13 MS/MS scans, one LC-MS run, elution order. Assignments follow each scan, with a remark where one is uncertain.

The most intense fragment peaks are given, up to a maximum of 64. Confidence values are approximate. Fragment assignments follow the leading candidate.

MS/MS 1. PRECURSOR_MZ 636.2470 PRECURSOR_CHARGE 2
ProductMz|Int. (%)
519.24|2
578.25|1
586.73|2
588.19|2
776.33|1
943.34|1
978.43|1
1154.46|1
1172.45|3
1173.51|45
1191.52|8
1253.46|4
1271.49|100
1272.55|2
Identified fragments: 519.24 [y4], 776.33 [y6 +QE], 943.34 [y7 +S(ph)], 1271.49 [prec]
Proposed sequence: RGDS(ph)QEC(cam)SPR, probable, 85% or RGDSQEC(cam)S(ph)PR, unlikely, 5%
Error: +2.6 ppm

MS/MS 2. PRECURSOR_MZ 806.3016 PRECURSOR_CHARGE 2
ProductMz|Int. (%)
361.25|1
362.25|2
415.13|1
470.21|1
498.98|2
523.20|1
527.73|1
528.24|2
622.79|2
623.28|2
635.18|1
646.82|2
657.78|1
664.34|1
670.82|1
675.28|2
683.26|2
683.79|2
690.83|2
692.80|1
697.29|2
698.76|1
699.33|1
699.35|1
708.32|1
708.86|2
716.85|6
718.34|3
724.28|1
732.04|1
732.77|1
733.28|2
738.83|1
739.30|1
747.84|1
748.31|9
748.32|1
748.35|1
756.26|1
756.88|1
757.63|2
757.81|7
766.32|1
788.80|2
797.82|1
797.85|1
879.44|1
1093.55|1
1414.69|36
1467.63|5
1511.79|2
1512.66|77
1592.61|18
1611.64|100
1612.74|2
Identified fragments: none made
Proposed sequence: none found

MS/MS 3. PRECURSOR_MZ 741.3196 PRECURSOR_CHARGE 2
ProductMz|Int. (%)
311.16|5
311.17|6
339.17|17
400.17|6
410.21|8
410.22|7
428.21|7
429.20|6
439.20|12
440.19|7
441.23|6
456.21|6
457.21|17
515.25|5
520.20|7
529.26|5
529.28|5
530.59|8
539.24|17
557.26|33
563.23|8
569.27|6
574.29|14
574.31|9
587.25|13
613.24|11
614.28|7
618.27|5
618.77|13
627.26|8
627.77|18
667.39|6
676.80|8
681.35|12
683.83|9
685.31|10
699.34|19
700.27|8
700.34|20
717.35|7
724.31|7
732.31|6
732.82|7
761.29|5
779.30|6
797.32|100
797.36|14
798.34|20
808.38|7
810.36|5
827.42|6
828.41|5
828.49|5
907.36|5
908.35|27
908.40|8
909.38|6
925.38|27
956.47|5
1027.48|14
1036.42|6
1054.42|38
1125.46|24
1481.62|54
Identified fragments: 613.24 [y5], 700.27 [y6 +S], 797.32 [y7 +P], 925.38 [y8 +Q], 1054.42 [y9 +E], 1125.46 [y10 +A], 563.23 [y10²⁺], 627.26 [y11²⁺ +Q], 676.80 [y12²⁺ +V], 428.21 [b4], 557.26 [b5 +E], 685.31 [b6 +Q], 515.25 [y5-H3PO4], 699.34 [y7-H3PO4], 779.30 [y7-H2O], 907.36 [y8-H2O], 908.35 [y8-NH3], 1036.42 [y9-H2O], 1027.48 [y10-H3PO4], 339.17 [b3-H2O], 410.21 [b4-H2O], 539.24 [b5-H2O], 529.26 [a5], 732.31 [prec-H2O²⁺], 1481.62 [prec], 457.21 [int. QAEQ]
Proposed sequence: EVQAEQPSSSS(ph)PR, likely, 80% or EVQAEQPSSS(ph)SPR, unlikely, 15%

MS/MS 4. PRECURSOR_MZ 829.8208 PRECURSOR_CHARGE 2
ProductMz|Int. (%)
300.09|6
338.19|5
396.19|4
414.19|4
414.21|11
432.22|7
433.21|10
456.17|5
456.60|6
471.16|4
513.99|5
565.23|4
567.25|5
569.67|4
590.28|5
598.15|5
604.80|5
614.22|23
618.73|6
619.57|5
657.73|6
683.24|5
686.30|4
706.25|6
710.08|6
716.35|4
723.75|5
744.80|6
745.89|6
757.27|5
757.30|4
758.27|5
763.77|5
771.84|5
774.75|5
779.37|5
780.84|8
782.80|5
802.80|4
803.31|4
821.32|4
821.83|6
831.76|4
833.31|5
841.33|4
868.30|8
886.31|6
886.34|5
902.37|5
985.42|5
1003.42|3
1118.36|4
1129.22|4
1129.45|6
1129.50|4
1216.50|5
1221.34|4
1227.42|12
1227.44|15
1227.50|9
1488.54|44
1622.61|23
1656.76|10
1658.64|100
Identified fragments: 757.27 [y6], 886.31 [y7 +E], 614.22 [y10²⁺ +PDE], 657.73 [y11²⁺ +S], 1488.54 [y13 +SS], 902.37 [b9], 1003.42 [b10 +T], 1227.44 [b12 +GS(ph)], 868.30 [y7-H2O], 565.23 [y10-H3PO4²⁺], 1216.50 [y11-H3PO4], 414.19 [b5-H2O], 985.42 [b10-H2O], 1129.45 [b12-H3PO4], 780.84 [prec-H3PO4²⁺], 821.32 [prec-NH3²⁺], 1658.64 [prec], 821.83 [prec-NH3²⁺ M+1]
Proposed sequence: AVSSSPDEETGS(ph)PC(cam)R, confident, 98%
Error: -1.2 ppm

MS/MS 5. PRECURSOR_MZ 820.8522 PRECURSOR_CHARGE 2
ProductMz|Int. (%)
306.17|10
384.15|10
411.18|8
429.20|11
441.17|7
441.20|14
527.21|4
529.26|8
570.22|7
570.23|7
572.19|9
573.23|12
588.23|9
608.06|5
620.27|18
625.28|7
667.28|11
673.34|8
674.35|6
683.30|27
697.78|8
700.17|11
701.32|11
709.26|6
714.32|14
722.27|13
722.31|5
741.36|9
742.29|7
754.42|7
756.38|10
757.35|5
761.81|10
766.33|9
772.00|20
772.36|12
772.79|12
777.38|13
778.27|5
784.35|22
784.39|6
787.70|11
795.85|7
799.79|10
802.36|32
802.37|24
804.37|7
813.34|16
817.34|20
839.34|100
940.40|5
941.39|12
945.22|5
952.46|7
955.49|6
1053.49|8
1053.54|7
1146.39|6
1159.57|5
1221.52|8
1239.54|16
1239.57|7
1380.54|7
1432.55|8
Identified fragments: 742.29 [y6], 839.34 [y7 +P], 940.40 [y8 +T], 1053.49 [y9 +L], 1239.54 [y11 +GE], 620.27 [y11²⁺], 588.23 [b6], 701.32 [b7 +L], 802.36 [b8 +T], 741.36 [y7-H3PO4], 955.49 [y9-H3PO4], 1221.52 [y11-H2O], 384.15 [b4-H2O], 441.17 [b5-H2O], 570.22 [b6-H2O], 683.30 [b7-H2O], 784.35 [b8-H2O]
Proposed sequence: EGSQGELTPANS(ph)QSR, possible, 45% or EGSQGELTPANSQS(ph)R, possible, 45%

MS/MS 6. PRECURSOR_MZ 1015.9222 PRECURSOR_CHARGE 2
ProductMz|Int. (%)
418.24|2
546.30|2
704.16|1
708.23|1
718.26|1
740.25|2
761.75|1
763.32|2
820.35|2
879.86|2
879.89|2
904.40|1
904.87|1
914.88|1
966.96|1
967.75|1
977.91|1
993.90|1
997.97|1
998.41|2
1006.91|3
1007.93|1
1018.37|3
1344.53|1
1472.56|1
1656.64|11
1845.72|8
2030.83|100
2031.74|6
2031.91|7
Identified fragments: 418.24 [y4], 546.30 [y6 +GA], 1472.56 [y15], 1656.64 [y17 +PS], 1006.91 [prec-H2O²⁺], 2030.83 [prec]
Proposed sequence: SVSTPSEAGSQDS(ph)GDGAVGSR, unlikely, 35% or SVSTPSEAGS(ph)QDSGDGAVGSR, unlikely, 20%

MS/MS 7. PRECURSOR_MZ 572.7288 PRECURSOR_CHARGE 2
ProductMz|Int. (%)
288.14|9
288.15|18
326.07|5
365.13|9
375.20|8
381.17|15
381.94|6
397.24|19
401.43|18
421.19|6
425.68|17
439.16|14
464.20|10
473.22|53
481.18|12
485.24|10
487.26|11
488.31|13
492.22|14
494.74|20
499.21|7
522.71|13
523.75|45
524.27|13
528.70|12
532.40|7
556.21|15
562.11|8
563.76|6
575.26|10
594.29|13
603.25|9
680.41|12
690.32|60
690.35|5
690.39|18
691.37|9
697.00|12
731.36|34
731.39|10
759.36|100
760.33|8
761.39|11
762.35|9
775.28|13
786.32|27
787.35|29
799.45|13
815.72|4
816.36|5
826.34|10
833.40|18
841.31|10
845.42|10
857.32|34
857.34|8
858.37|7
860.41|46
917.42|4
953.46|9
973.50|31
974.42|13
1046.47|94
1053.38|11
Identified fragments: 421.19 [y4], 492.22 [y5 +A], 690.32 [y7 +PT], 857.32 [y8 +S(ph)], 288.14 [b2 +TW], 575.26 [y6-H2O], 759.36 [y8-H3PO4], 473.22 [y9-H3PO4²⁺], 786.32 [b7-H3PO4], 523.75 [prec-H3PO4²⁺]
Proposed sequence: TWS(ph)PTAC(cam)GGK, confident, 99%
Error: +0.9 ppm

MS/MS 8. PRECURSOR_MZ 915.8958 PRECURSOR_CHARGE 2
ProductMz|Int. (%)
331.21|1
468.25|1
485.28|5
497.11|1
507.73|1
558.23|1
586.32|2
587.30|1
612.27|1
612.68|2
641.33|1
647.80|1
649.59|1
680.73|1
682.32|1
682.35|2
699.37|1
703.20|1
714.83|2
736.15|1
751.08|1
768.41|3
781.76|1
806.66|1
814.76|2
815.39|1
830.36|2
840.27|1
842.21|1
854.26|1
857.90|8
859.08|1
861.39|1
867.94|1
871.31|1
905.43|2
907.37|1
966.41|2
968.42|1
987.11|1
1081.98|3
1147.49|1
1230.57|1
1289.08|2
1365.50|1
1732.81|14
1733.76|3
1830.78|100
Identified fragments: 331.21 [y3 +VGR], 485.28 [y5 +PG], 699.37 [b6], 468.25 [y5-NH3], 641.33 [y7-H3PO4], 682.35 [b6-NH3], 768.41 [b7-H3PO4], 907.37 [prec-NH3²⁺], 1830.78 [prec]
Proposed sequence: RVTNDIS(ph)PESS(ph)PGVGR, likely, 70% or RVTNDIS(ph)PES(ph)SPGVGR, unlikely, 15%

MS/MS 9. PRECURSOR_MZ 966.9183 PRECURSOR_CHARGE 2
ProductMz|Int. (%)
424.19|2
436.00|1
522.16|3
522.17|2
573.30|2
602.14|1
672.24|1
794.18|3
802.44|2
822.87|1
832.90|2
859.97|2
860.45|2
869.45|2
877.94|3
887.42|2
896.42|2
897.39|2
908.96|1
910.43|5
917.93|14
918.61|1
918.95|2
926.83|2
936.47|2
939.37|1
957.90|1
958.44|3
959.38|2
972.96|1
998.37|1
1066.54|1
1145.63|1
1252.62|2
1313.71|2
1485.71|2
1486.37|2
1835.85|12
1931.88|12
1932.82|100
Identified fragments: 573.30 [y5], 1145.63 [y10], 1313.71 [y12 +PA], 832.90 [y15²⁺ +PSS(ph)], 998.37 [b9], 522.16 [b5-H3PO4], 602.14 [b5-H2O], 917.93 [prec-H3PO4²⁺]
Proposed sequence: TS(ph)PSS(ph)PAPLPHQEATPR, possible, 50% or TS(ph)PS(ph)SPAPLPHQEATPR, unlikely, 20% or T(ph)SPSS(ph)PAPLPHQEATPR, unlikely, 10%

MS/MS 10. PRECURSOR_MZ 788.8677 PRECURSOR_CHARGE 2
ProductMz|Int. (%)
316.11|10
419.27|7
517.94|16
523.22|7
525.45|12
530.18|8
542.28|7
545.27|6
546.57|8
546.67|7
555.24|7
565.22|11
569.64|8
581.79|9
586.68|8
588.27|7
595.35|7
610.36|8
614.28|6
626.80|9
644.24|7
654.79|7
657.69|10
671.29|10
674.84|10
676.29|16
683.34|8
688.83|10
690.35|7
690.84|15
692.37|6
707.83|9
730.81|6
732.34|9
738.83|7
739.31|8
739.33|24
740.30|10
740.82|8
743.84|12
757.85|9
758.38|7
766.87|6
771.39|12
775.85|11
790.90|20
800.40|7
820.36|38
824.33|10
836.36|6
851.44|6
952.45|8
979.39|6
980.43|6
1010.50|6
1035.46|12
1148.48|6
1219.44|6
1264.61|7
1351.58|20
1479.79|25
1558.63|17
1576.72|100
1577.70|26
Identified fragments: 820.36 [y7], 1035.46 [y10 +SGA], 732.34 [y14²⁺], 542.28 [b5], 626.80 [y13-H3PO4²⁺], 683.34 [y14-H3PO4²⁺], 1576.72 [prec]
Proposed sequence: ILGEESGAPSPS(ph)PQK, possible, 55% or ILGEESGAPS(ph)PSPQK, unlikely, 35%

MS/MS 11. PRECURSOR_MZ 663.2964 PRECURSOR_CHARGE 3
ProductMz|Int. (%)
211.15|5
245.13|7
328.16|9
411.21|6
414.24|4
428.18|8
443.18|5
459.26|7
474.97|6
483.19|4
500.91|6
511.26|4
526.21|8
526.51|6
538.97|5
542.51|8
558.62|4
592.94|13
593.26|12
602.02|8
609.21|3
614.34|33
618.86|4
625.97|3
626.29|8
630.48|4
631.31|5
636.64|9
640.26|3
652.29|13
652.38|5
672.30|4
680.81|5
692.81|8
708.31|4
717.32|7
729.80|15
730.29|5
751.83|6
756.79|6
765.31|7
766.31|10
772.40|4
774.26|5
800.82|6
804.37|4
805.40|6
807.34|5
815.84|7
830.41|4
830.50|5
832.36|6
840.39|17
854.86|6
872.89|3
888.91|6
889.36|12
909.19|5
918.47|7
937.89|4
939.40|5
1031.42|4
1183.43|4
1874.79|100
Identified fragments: 774.26 [y6], 729.80 [y13²⁺], 765.31 [y14²⁺ +A], 815.84 [y15²⁺ +T], 889.36 [y16²⁺ +F], 1874.79 [y17 +P], 937.89 [y17²⁺], 211.15 [b2 +LP], 459.26 [b4 +FT], 772.40 [b8], 804.37 [y7-H3PO4], 652.29 [y12-H3PO4²⁺], 680.81 [y13-H3PO4²⁺], 756.79 [y14-NH3²⁺], 840.39 [y16-H3PO4²⁺], 888.91 [y17-H3PO4²⁺], 245.13 [int. PF]
Proposed sequence: LPFTAGANGEQKDS(ph)DTEK, likely, 65% or LPFTAGANGEQKDSDT(ph)EK, unlikely, 30%

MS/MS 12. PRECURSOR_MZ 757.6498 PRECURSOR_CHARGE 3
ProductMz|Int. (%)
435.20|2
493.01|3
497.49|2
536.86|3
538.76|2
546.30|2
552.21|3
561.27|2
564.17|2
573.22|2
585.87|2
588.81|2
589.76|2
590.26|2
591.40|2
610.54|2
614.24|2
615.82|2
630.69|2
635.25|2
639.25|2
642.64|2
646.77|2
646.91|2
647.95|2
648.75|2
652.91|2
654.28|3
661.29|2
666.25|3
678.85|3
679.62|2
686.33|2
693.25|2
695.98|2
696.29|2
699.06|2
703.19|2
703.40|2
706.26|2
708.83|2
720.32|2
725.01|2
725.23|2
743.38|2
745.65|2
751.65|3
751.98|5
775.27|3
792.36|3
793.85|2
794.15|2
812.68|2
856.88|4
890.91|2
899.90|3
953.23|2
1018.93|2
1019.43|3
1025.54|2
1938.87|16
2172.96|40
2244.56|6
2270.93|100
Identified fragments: 792.36 [y14²⁺], 899.90 [y16²⁺ +SQ], 1018.93 [y18²⁺ +S(ph)A], 679.62 [y18³⁺], 775.27 [b7], 743.38 [y14-H3PO4²⁺], 890.91 [y16-H2O²⁺], 1938.87 [y18-H3PO4], 590.26 [b6-H3PO4], 589.76 [b11-H3PO4²⁺], 751.65 [prec-H2O³⁺], 751.98 [prec-NH3³⁺], 2270.93 [prec], 1019.43 [y18²⁺ M+1]
Proposed sequence: SFS(ph)ASQSTDREGAS(ph)PVTEVR, possible, 55% or S(ph)FSASQSTDREGAS(ph)PVTEVR, unlikely, 15% or SFSAS(ph)QSTDREGAS(ph)PVTEVR, unlikely, 10%

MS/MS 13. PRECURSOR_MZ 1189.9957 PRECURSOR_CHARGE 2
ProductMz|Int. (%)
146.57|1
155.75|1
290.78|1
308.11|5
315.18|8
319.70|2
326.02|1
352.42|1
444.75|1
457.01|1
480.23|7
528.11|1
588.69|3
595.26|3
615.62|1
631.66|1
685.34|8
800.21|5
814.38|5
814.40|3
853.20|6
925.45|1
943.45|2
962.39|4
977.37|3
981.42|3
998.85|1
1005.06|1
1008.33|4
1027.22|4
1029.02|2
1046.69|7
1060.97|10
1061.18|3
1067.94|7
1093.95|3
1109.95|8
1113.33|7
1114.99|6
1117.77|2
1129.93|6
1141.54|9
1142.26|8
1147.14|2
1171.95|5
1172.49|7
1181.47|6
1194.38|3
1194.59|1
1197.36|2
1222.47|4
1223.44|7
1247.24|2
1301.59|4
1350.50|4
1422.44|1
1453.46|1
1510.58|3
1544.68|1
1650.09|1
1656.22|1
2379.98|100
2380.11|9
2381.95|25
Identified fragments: 480.23 [y3 +WM(ox)K], 595.26 [y4 +D], 1222.47 [y10], 1350.50 [y11 +Q], 685.34 [b6], 814.38 [b7 +E], 1301.59 [b12], 1181.47 [prec-NH3²⁺]
Proposed sequence: IAELEEEQSQGSTTNS(ph)DWM(ox)K, possible, 45% or IAELEEEQSQGSTT(ph)NSDWM(ox)K, unlikely, 25% or IAELEEEQSQGST(ph)TNSDWM(ox)K, unlikely, 15% or IAELEEEQSQGS(ph)TTNSDWM(ox)K, unlikely, 5%

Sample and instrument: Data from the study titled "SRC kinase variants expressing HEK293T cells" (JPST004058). Sample species: Homo sapiens. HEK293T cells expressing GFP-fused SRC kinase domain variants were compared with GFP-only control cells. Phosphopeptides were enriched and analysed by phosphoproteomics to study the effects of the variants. Sample details: strain: HEK293T; material: cell lysate; extract: TiO2 phosphopeptide enrichment; genotype: GFP only (control). enzyme=trypsin.